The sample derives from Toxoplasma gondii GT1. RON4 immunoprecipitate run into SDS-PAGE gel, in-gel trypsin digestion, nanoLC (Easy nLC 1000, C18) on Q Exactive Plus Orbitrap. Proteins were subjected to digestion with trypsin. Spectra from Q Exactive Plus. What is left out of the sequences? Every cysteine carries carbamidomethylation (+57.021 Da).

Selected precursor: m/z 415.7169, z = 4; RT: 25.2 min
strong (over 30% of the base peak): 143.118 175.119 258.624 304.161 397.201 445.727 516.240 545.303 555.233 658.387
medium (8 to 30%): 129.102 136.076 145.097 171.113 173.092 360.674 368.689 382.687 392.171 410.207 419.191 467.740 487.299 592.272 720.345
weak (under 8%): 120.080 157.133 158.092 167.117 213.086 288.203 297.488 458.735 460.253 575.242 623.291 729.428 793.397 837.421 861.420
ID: AVGGKGEHTPPLPDER [firm, 99%]
Modifications: none
Formula: C71H114N22O24
Monoisotopic mass: 1658.8376 Da
Explained intensity: 50%
Cleavages seen: 8 of 15
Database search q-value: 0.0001
Precursor neutral mass: 1658.838 Da
Interpreted peaks: 143.12 a2, 158.09 y1-NH3, 171.11 b2, 175.12 y1, 213.09 int. PD, 258.62 y4++, 304.16 y2, 368.69 b8++, 410.21 b9-H2O++, 419.19 y3, 458.74 b10-H2O++, 467.74 b10++, 516.24 y4, 837.42 b9